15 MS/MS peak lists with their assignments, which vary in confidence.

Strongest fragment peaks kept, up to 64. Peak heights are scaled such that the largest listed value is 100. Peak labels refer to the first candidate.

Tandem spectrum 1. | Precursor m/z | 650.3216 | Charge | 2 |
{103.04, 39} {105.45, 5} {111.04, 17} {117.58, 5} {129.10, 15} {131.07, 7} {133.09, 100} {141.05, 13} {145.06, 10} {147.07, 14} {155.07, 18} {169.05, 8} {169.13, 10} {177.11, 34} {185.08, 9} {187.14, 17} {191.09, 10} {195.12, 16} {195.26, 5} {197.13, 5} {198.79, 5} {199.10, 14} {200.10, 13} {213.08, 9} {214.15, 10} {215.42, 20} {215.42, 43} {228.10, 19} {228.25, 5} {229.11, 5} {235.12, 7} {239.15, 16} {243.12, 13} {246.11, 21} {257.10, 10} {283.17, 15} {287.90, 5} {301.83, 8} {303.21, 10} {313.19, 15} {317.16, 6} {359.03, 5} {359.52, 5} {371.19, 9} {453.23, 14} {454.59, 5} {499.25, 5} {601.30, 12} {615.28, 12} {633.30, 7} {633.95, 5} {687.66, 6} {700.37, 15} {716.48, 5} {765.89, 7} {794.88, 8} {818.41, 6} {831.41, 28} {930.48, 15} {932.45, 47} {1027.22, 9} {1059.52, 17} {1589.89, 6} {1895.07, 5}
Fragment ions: 601.30 -> y7 | 700.37 -> y8 +V | 453.23 -> b4 | 197.13 -> a2
Best match: [Gln->pyro-Glu]-QLEVM[Oxidation]VSGPGAGR (high)
Error: -0.2 ppm
Bond coverage: 3 of 12
Taxon: Synechocystis sp.
Order not fixed by the main ion series: Q1-V4, S7-R13

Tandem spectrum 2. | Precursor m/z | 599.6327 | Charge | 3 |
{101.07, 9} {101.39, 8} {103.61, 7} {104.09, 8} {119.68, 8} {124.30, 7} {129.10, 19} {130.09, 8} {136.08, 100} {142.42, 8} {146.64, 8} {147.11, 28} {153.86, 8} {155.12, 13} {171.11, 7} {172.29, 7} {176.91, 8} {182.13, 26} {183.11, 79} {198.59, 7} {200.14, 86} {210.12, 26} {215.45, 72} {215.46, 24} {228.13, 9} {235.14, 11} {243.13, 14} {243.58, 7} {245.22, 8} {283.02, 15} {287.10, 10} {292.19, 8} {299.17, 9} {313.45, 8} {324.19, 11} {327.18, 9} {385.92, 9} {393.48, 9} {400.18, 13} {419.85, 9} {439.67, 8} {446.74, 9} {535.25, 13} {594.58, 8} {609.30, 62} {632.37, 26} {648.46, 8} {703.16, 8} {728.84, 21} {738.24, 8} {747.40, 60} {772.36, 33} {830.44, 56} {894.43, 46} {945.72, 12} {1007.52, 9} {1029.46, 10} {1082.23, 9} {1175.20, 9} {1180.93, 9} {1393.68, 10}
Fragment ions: 147.11 -> y1 +K | 632.37 -> y5 | 747.40 -> y6 +D | 894.43 -> y7 +M[Oxidation] | 1007.52 -> y8 +I | 728.84 -> y12²⁺ | 228.13 -> b2 +QV | 129.10 -> y1-H2O | 130.09 -> y1-NH3 | 830.44 -> y7-CH4SO | 210.12 -> b2-H2O | 324.19 -> b3-NH3 | 609.30 -> b6-H2O | 772.36 -> b7-H2O | 101.07 -> a1 | 200.14 -> a2 | 171.11 -> int(LG) | 287.10 -> int(GND) | 400.18 -> int(LGND) | 136.08 -> immonium Y
Best match: QVLGNDYIM[Oxidation]DSERLK (very high)
Error: -0.7 ppm
Bond coverage: 7 of 14
Taxon: Synechocystis sp.
Order not fixed by the main ion series: Q1-V2, G4-Y7, S11-L14

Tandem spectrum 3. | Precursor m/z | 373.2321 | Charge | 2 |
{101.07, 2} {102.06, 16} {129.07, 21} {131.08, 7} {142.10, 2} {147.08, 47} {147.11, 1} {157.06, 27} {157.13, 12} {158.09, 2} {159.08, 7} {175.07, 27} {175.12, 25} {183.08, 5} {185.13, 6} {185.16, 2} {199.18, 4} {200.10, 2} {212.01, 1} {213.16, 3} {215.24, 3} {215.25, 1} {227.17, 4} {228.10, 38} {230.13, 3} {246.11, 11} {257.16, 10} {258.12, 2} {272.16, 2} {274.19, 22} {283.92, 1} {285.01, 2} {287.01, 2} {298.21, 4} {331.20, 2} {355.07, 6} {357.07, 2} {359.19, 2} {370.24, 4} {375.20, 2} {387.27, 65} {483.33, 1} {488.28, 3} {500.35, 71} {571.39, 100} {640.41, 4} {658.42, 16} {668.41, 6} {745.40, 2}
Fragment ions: 175.12 -> y1 +R | 274.19 -> y2 +V | 387.27 -> y3 +I | 500.35 -> y4 +L | 571.39 -> y5 +A | 658.42 -> y6 +S | 175.07 -> b2 +SS | 246.11 -> b3 +A | 359.19 -> b4 +L | 158.09 -> y1-NH3 | 257.16 -> y2-NH3 | 370.24 -> y3-NH3 | 483.33 -> y4-NH3 | 640.41 -> y6-H2O | 157.06 -> b2-H2O | 228.10 -> b3-H2O | 147.08 -> a2 | 331.20 -> a4 | 131.08 -> int(SA-CO) | 157.13 -> int(AL-CO) | 159.08 -> int(SA) | 185.13 -> int(AL) | 185.16 -> int(IV-CO) | 199.18 -> int(LI-CO) | 213.16 -> int(IV) | 227.17 -> int(LI) | 272.16 -> int(SAL) | 298.21 -> int(ALI)
Best match: SSALIVR (very high)
Error: +0.3 ppm
Bond coverage: 6 of 6
Taxon: Synechocystis sp.
Order not fixed by the main ion series: none

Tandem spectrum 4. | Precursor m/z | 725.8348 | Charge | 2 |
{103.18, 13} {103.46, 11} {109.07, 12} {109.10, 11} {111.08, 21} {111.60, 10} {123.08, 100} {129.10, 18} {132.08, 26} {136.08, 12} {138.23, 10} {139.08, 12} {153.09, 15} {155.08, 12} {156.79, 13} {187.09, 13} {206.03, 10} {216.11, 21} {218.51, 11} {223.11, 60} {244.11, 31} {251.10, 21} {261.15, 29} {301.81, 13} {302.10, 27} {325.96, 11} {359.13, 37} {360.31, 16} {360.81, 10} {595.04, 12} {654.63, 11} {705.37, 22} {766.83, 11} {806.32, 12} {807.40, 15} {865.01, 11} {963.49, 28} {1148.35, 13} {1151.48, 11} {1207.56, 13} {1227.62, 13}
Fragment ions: 261.15 -> y3 +GGK | 807.40 -> y8 | 963.49 -> y10 +GV | 1207.56 -> y12 +DE | 244.11 -> b2 +GW | 359.13 -> b3 +D | 129.10 -> y1-H2O | 216.11 -> a2 | 302.10 -> int(DEG)
Best match: GWDEGVATM[Oxidation]QVGGK (high)
Error: -0.5 ppm
Bond coverage: 5 of 13
Taxon: Synechocystis sp.
Order not fixed by the main ion series: G1-W2, G5-V6, A7-V11, G12-K14

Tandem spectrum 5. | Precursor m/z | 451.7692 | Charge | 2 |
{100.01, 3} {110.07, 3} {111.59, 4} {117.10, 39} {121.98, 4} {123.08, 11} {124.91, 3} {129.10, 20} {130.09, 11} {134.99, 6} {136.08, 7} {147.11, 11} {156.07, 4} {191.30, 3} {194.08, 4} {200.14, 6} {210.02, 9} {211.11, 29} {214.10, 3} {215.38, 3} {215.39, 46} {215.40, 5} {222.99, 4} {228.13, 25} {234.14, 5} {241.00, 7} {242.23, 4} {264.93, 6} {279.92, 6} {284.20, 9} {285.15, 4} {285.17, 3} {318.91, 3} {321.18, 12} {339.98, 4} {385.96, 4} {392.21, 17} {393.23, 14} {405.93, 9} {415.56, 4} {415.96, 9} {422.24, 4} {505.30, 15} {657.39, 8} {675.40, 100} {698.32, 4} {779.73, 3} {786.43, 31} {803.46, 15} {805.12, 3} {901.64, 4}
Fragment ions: 147.11 -> y1 +K | 234.14 -> y2 +S | 321.18 -> y3 +S | 392.21 -> y4 +A | 505.30 -> y5 +L | 675.40 -> y7 +GL | 803.46 -> y8 +Q | 228.13 -> b2 +VQ | 285.15 -> b3 +G | 129.10 -> y1-H2O | 130.09 -> y1-NH3 | 657.39 -> y7-H2O | 786.43 -> y8-NH3 | 393.23 -> y8-H2O²⁺ | 211.11 -> b2-NH3 | 200.14 -> a2 | 284.20 -> int(GLL)
Best match: VQGLLASSK (very high)
Error: +0.6 ppm
Bond coverage: 8 of 8
Taxon: Synechocystis sp.
Order not fixed by the main ion series: none

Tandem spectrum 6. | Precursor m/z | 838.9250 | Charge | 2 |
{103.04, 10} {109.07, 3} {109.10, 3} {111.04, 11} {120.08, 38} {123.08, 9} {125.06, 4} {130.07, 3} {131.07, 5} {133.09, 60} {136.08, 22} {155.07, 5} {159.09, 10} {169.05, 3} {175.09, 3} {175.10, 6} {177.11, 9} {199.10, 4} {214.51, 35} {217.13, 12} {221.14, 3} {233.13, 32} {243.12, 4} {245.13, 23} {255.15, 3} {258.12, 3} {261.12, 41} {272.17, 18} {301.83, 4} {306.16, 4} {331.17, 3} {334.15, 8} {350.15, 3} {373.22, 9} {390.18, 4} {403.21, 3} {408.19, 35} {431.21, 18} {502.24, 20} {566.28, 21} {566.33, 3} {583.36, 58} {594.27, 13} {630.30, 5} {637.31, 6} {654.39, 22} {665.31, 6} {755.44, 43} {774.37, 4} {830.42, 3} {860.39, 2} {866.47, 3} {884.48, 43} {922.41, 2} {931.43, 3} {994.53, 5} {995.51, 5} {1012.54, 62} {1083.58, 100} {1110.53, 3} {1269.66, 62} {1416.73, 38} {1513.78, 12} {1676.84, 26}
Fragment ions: 408.19 -> y3 +M[Oxidation]NK | 884.48 -> b8 | 1269.66 -> b12 | 1416.73 -> b13 +M[Oxidation] | 390.18 -> y3-H2O | 866.47 -> b8-H2O | 830.42 -> p-NH3²⁺
Best match: EQSVLDLVSQGLM[Oxidation]NK (low)

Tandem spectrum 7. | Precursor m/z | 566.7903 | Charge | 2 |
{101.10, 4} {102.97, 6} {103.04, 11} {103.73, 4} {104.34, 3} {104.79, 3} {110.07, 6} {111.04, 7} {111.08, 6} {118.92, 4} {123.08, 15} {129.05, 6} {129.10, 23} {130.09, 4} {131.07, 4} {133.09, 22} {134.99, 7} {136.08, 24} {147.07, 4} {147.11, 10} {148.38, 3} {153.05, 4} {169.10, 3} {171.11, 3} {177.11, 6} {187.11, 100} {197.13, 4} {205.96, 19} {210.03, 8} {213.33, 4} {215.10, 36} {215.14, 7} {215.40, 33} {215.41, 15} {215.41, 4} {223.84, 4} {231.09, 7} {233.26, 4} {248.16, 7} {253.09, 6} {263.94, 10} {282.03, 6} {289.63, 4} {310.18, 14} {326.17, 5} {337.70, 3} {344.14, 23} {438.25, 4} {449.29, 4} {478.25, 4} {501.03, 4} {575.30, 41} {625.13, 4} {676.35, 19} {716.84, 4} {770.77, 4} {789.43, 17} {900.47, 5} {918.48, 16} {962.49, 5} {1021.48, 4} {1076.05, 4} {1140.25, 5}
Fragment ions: 147.11 -> y1 +K | 248.16 -> y2 +T | 478.25 -> y4 +TE | 575.30 -> y5 +P | 676.35 -> y6 +T | 789.43 -> y7 +L | 918.48 -> y8 +E | 215.10 -> b2 +DV | 344.14 -> b3 +E | 129.10 -> y1-H2O | 130.09 -> y1-NH3 | 900.47 -> y8-H2O | 187.11 -> a2 | 197.13 -> int(LT-H2O) | 215.14 -> int(LT)
Best match: DVELTPTETK (very high)
Error: +0.1 ppm
Bond coverage: 7 of 9
Taxon: Synechocystis sp.
Order not fixed by the main ion series: D1-V2, T7-E8

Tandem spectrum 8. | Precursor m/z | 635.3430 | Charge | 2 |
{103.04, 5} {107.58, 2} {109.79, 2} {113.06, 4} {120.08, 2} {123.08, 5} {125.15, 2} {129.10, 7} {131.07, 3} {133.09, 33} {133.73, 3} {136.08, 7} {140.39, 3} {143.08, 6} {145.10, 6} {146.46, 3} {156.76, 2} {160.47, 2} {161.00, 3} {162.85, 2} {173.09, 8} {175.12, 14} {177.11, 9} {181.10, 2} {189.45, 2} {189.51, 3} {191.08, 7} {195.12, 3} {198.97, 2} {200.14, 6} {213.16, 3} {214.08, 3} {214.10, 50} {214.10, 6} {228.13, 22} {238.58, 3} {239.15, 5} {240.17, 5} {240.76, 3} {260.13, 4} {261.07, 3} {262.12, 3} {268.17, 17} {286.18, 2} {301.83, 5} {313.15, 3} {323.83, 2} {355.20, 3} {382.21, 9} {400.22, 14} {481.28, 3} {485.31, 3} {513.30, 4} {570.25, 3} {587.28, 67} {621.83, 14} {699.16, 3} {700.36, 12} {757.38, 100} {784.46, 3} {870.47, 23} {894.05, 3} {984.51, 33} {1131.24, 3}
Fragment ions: 175.12 -> y1 +R | 587.28 -> y5 | 700.36 -> y6 +I | 757.38 -> y7 +G | 870.47 -> y8 +I | 984.51 -> y9 +N | 173.09 -> b2 +AT | 286.18 -> b3 +I | 400.22 -> b4 +N | 513.30 -> b5 +I | 570.25 -> y5-NH3 | 268.17 -> b3-H2O | 382.21 -> b4-H2O | 145.10 -> a2 | 485.31 -> a5 | 200.14 -> int(IN-CO) | 228.13 -> int(IN)
Best match: ATINIGIPEADR (very high)
Error: -0.8 ppm
Bond coverage: 7 of 11
Taxon: Synechocystis sp.
Order not fixed by the main ion series: A1-T2, P8-D11

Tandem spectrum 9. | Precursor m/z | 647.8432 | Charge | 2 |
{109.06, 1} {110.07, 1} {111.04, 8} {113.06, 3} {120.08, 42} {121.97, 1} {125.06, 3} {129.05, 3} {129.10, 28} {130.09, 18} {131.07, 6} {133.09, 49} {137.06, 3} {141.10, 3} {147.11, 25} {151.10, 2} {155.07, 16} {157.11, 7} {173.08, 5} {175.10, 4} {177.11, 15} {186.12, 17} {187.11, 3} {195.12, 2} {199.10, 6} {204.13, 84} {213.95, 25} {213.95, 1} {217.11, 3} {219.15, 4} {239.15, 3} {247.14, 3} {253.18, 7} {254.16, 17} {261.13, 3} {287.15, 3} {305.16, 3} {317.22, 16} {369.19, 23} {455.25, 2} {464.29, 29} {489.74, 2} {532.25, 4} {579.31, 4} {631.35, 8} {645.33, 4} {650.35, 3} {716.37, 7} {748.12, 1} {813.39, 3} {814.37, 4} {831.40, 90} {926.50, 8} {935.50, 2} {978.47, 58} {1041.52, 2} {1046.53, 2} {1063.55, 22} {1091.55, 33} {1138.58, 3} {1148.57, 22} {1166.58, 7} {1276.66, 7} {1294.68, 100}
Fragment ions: 147.11 -> y1 +K | 204.13 -> y2 +G | 317.22 -> y3 +L | 464.29 -> y4 +F | 579.31 -> y5 +D | 650.35 -> y6 +A | 926.50 -> y8 +YI | 1041.52 -> y9 +D | 1138.58 -> y10 +P | 254.16 -> b2 +RP | 369.19 -> b3 +D | 532.25 -> b4 +Y | 645.33 -> b5 +I | 716.37 -> b6 +A | 831.40 -> b7 +D | 978.47 -> b8 +F | 489.74 -> b8²⁺ | 1091.55 -> b9 +L | 1148.57 -> b10 +G | 129.10 -> y1-H2O | 130.09 -> y1-NH3 | 186.12 -> y2-H2O | 187.11 -> y2-NH3 | 813.39 -> b7-H2O | 814.37 -> b7-NH3 | 1063.55 -> a9 | 1294.68 -> p | 120.08 -> immonium F
Best match: RPDYIADFLGK (very high)
Error: +0.1 ppm
Bond coverage: 10 of 10
Taxon: Synechocystis sp.
Order not fixed by the main ion series: none

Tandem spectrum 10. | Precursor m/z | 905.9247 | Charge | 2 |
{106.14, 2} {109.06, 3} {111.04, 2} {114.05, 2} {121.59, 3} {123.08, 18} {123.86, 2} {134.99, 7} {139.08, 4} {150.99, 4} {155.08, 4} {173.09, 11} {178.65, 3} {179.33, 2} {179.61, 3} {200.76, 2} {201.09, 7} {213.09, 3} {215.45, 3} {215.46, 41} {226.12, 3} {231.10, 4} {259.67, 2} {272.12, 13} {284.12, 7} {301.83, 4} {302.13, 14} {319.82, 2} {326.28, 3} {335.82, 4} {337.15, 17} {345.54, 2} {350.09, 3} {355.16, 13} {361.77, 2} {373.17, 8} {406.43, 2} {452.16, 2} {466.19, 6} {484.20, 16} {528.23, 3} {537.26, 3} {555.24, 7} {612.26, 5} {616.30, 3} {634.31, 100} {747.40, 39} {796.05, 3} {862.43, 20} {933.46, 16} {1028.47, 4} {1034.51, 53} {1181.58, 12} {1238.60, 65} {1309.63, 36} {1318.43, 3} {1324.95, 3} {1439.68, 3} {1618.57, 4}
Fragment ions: 537.26 -> y5 | 634.31 -> y6 +P | 747.40 -> y7 +I | 862.43 -> y8 +D | 933.46 -> y9 +A | 1034.51 -> y10 +T | 1181.58 -> y11 +F | 1238.60 -> y12 +G | 1309.63 -> y13 +A | 201.09 -> b2 +EA | 272.12 -> b3 +A | 373.17 -> b4 +T | 616.30 -> y6-H2O | 355.16 -> b4-H2O | 484.20 -> b5-H2O | 555.24 -> b6-H2O | 612.26 -> b7-H2O | 173.09 -> a2 | 213.09 -> int(TE-H2O) | 231.10 -> int(TE) | 284.12 -> int(ATE-H2O) | 302.13 -> int(ATE)
Best match: EAATEAGFTADIPSSTSR (very high)
Error: -1.8 ppm
Bond coverage: 12 of 17
Taxon: Synechocystis sp.
Order not fixed by the main ion series: E1-A2, S14-R18

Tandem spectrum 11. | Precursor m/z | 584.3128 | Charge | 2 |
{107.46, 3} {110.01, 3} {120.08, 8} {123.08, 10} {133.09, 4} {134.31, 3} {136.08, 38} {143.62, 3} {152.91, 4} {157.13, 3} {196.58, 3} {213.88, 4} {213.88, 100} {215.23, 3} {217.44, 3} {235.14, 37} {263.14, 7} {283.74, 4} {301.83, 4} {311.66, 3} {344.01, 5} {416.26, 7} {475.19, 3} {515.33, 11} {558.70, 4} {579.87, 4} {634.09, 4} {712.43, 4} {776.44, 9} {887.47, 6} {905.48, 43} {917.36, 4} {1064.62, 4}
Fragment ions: 416.26 -> y4 | 515.33 -> y5 +V | 776.44 -> y7 +NF | 905.48 -> y8 +E | 263.14 -> b2 +YV | 887.47 -> y8-H2O | 235.14 -> a2 | 120.08 -> immonium F | 136.08 -> immonium Y
Best match: YVENFVAVAR (high)
Error: +2.3 ppm
Bond coverage: 4 of 9
Taxon: Synechocystis sp.
Order not fixed by the main ion series: Y1-V2, N4-F5, A7-R10

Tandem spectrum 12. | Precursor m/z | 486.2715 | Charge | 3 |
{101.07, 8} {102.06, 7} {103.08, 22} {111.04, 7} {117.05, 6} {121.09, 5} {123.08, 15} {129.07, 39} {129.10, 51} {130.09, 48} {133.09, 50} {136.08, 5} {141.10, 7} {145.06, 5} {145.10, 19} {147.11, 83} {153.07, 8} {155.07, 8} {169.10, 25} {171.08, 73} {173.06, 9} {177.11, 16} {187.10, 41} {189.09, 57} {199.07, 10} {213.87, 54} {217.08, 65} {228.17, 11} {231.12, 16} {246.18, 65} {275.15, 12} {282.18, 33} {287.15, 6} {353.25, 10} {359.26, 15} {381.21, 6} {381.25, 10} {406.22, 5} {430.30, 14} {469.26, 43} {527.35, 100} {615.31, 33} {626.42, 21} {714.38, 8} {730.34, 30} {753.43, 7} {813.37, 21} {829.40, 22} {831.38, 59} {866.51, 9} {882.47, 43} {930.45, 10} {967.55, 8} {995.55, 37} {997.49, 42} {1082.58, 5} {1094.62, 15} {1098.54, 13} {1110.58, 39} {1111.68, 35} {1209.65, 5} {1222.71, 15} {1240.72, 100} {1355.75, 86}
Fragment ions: 147.11 -> y1 +K | 246.18 -> y2 +V | 359.26 -> y3 +I | 430.30 -> y4 +A | 527.35 -> y5 +P | 626.42 -> y6 +V | 1111.68 -> y10 | 1240.72 -> y11 +E | 1355.75 -> y12 +D | 217.08 -> b2 +TD | 831.38 -> b7 | 930.45 -> b8 +V | 1098.54 -> b10 +PA | 129.10 -> y1-H2O | 130.09 -> y1-NH3 | 228.17 -> y2-H2O | 1222.71 -> y11-H2O | 199.07 -> b2-H2O | 813.37 -> b7-H2O | 189.09 -> a2 | 141.10 -> int(PA-CO) | 169.10 -> int(PA) | 282.18 -> int(PAI) | 381.25 -> int(VPAI) | 102.06 -> immonium E
Best match: TDETRLDVPAIVK (very high)
Error: -0.4 ppm
Bond coverage: 9 of 12
Taxon: Synechocystis sp.
Order not fixed by the main ion series: T4-D7

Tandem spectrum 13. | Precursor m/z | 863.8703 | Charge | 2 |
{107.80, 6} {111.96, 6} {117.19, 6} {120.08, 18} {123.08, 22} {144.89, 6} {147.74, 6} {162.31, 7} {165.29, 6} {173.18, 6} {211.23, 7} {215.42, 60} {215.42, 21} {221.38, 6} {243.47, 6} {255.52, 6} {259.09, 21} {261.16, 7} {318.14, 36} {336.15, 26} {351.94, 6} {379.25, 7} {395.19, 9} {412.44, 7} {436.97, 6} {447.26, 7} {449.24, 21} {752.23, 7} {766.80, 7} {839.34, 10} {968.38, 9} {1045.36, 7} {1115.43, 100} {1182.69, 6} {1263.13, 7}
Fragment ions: 1115.43 -> y10 | 336.15 -> b3 +STF | 449.24 -> b4 +L | 259.09 -> y2-H2O | 318.14 -> b3-H2O | 261.16 -> int(FL) | 395.19 -> int(PPAE) | 120.08 -> immonium F
Best match: STFLYPPAEEEGEEE (low)

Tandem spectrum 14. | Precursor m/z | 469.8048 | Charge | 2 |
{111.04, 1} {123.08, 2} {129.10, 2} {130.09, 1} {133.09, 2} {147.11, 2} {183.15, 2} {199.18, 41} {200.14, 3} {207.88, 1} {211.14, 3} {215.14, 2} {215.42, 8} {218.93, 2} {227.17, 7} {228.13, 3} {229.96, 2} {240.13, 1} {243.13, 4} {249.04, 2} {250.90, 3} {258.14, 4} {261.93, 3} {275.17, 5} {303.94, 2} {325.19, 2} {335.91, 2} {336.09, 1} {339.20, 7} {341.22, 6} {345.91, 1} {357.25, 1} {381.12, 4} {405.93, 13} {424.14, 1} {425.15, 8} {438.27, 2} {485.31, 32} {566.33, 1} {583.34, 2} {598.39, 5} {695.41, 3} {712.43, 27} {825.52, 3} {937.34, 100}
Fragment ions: 147.11 -> y1 +K | 275.17 -> y2 +Q | 485.31 -> y4 +PI | 598.39 -> y5 +L | 712.43 -> y6 +N | 825.52 -> y7 +I | 227.17 -> b2 +LI | 341.22 -> b3 +N | 129.10 -> y1-H2O | 130.09 -> y1-NH3 | 258.14 -> y2-NH3 | 695.41 -> y6-NH3 | 199.18 -> a2 | 183.15 -> int(LP-CO) | 200.14 -> int(IN-CO) | 211.14 -> int(LP) | 228.13 -> int(IN) | 325.19 -> int(NLP) | 339.20 -> int(PIQ) | 438.27 -> int(INLP)
Best match: LINLPIQK (very high)
Error: -1.1 ppm
Bond coverage: 6 of 7
Taxon: Synechocystis sp.
Order not fixed by the main ion series: P5-I6

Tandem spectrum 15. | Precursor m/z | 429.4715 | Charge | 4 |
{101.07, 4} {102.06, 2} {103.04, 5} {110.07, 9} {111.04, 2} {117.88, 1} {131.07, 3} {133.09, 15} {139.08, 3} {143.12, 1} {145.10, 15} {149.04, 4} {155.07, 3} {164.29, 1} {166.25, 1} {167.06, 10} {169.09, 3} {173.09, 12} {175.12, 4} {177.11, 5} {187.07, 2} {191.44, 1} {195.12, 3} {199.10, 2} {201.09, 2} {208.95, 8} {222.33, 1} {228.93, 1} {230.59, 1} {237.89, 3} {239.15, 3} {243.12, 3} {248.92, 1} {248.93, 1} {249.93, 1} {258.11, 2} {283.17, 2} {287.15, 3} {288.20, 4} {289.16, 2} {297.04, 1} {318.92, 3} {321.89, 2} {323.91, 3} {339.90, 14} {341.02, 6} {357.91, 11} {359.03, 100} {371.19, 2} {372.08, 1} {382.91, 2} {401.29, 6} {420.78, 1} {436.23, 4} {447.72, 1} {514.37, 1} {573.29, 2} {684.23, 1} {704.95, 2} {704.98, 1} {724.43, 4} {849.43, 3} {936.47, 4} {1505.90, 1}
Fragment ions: 175.12 -> y1 +R | 289.16 -> y3 +GG | 436.23 -> y4 +F | 573.29 -> y5 +H | 287.15 -> y5²⁺ | 849.43 -> y7 +YI | 936.47 -> y8 +S | 173.09 -> b2 +TA | 145.10 -> a2 | 102.06 -> immonium E | 110.07 -> immonium H
Best match: TAAEGLVHSYIHFGGR (high)
Error: -1.1 ppm
Bond coverage: 7 of 15
Taxon: Synechocystis sp.
Order not fixed by the main ion series: T1-A2, A3-H8, Y10-I11

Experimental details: The sample material stems from Synechocystis sp. PCC 6803. The study combined ribosome profiling and deep proteomics to identify nested genes in the cyanobacterium Synechocystis sp. PCC 6803. FLAG-tagged proteins, including nested-gene products and their host-gene products, with sfGFP-FLAG as control, were expressed from a rhamnose-inducible plasmid and subjected to anti-FLAG co-immunoprecipitation in triplicate. Digestion was done with trypsin. For these measurements the instrument was Q Exactive HF. Multiply charged fragments may be listed at their singly charged m/z, since the data were charge-deconvoluted.